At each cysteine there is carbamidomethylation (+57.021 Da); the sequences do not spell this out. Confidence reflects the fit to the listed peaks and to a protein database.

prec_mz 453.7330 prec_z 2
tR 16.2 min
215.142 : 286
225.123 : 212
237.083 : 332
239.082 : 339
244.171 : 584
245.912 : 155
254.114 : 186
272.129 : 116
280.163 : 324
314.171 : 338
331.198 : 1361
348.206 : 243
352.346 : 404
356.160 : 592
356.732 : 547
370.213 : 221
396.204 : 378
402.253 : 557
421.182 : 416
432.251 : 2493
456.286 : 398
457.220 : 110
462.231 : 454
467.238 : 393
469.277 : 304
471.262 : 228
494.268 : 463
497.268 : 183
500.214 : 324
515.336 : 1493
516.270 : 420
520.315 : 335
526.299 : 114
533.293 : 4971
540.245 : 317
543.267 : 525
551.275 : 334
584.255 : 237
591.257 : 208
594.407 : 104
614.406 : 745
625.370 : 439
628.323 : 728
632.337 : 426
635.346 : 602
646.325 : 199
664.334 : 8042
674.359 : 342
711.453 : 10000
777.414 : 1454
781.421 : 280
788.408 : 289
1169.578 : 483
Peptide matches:
#1 ELMTTSPK (confidence 99%)
Modified residues: none | Elemental formula: C38H67N9O14S | Calculated monoisotopic mass: 905.4528 Da | Precursor error: -1.5 ppm | Cleavages seen: 4 of 7 | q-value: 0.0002 | Order not fixed by the main ion series: S6-K8
Peak annotations: 215.142 [a2], 225.123 [b2-H2O], 314.171 [y3-NH3], 331.198 [y3], 356.160 [b3-H2O], 516.270 [y5-NH3], 533.293 [y5], 646.325 [y6-H2O], 664.334 [y6], 777.414 [y7]

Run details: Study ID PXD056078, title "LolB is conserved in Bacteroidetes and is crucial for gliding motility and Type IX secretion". Species of origin: Flavobacterium johnsoniae. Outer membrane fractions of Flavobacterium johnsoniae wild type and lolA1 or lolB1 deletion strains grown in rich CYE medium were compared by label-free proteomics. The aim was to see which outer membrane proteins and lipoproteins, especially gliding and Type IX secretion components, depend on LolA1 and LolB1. Proteolysis: trypsin. MS/MS acquired on timsTOF Pro.